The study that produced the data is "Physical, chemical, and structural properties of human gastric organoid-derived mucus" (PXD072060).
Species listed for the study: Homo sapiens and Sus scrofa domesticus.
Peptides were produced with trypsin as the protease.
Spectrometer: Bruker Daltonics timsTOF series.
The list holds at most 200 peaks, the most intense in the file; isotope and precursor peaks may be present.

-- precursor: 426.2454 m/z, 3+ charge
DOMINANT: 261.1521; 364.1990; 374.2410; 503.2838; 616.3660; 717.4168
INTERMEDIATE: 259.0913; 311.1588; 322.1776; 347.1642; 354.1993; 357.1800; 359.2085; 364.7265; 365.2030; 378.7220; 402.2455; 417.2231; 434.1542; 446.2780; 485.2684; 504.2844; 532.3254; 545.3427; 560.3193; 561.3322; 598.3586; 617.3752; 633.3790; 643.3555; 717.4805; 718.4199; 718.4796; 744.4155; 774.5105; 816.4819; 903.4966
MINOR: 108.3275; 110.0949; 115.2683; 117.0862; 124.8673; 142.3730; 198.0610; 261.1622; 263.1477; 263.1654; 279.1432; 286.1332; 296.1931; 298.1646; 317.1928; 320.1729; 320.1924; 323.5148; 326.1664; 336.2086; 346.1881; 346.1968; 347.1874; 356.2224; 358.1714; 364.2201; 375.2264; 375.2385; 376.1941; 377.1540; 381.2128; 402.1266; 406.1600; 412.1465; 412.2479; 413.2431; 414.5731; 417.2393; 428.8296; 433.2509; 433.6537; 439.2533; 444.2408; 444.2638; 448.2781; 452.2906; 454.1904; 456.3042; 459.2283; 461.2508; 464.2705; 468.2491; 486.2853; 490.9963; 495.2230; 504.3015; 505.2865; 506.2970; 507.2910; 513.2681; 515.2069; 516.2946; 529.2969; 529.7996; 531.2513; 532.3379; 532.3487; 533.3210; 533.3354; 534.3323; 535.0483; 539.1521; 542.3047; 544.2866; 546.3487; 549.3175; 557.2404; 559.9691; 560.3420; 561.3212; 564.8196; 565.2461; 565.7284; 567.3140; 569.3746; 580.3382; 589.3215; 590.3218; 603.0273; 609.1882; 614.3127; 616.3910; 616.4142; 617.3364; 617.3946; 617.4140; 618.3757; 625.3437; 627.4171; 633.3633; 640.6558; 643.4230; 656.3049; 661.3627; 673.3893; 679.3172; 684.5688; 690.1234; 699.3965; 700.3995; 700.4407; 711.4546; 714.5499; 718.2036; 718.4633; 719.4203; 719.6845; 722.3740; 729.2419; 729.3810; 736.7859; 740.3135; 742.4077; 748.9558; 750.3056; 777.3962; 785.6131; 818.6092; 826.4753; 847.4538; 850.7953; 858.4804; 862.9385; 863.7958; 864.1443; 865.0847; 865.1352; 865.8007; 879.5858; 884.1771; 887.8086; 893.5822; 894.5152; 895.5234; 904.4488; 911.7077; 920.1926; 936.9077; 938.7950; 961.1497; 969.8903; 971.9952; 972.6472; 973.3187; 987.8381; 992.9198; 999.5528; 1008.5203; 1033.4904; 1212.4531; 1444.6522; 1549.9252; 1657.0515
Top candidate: IIFEGTLLSQR [55%]
Neutral mass: 1275.714 Da
Peaks accounted for: 359.2085 y6++, 374.2410 b3, 378.7220 y7-H2O++, 485.2684 b4-H2O, 503.2838 b4, 504.2844 b4 M+1, 505.2865 b4 M+2, 598.3586 y5-H2O, 616.3660 y5, 643.3555 b6-H2O, 661.3627 b6, 699.3965 y6-H2O, 700.3995 y6-NH3, 717.4168 y6, 718.4199 y6 M+1, 719.4203 y6 M+2, 903.4966 y8